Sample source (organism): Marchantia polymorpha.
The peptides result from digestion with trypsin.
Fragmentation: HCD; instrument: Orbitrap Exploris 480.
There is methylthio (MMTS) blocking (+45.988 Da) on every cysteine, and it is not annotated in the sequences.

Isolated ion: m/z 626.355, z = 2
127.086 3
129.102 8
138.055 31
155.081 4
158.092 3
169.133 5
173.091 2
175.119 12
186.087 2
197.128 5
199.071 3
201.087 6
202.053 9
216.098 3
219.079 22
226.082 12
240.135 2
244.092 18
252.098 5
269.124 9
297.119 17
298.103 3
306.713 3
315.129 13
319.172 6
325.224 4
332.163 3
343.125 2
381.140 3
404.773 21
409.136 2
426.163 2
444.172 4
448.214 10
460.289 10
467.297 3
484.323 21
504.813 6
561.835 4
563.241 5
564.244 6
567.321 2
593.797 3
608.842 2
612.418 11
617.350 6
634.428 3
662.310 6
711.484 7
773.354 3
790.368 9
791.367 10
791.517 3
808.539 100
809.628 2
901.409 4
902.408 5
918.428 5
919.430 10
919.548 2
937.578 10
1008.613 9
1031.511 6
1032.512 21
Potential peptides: {"ENAEPVKPLVR": "high, 99%"}
PTMs: none; Formula: C55H94N16O17; Theoretical neutral mass: 1250.6983 Da; Explained intensity: 59%; Bond coverage: 8 of 10; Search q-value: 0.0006; Order not fixed by the main ion series: P8-V10
Explained peaks:
127.086 3 none
129.102 8 none
138.055 31 none
155.081 4 none
158.092 3 y1-NH3
169.133 5 int(PV-CO)
173.091 2 int(AE-CO)
175.119 12 y1
186.087 2 int(NA)
197.128 5 int(PV)
199.071 3 none
201.087 6 int(AE)
202.053 9 none
216.098 3 a2
219.079 22 none
226.082 12 b2-H2O
240.135 2 none
244.092 18 b2
252.098 5 none
269.124 9 none
297.119 17 b3-H2O
298.103 3 b3-NH3
306.713 3 y5(2+)
315.129 13 b3
319.172 6 none
325.224 4 int(PVK)
332.163 3 none
343.125 2 none
381.140 3 none
404.773 21 y7(2+)
409.136 2 none
426.163 2 b4-H2O
444.172 4 b4
448.214 10 none
460.289 10 y8-H2O(2+)
467.297 3 y4-NH3
484.323 21 y4
504.813 6 y9(2+)
561.835 4 y10(2+)
563.241 5 none
564.244 6 none
567.321 2 none
593.797 3 none
608.842 2 none
612.418 11 y5
617.350 6 precursor-H2O(2+)
634.428 3 int(PVKPLV)
662.310 6 none
711.484 7 y6
773.354 3 none
790.368 9 none
791.367 10 none
791.517 3 y7-NH3
808.539 100 y7
809.628 2 none
901.409 4 none
902.408 5 none
918.428 5 none
919.430 10 none
919.548 2 none
937.578 10 y8
1008.613 9 y9
1031.511 6 none
1032.512 21 none
Probably mixed in: AM[+15.9949]LQQVDEGSR, charge 2, m/z 625.29; its peaks: 219.08 -> b2, 319.17 -> y3, 332.16 -> b3, 448.21 -> y4, 563.24 -> y5, 662.31 -> y6, 790.37 -> y7, 918.43 -> y8, 1031.51 -> y9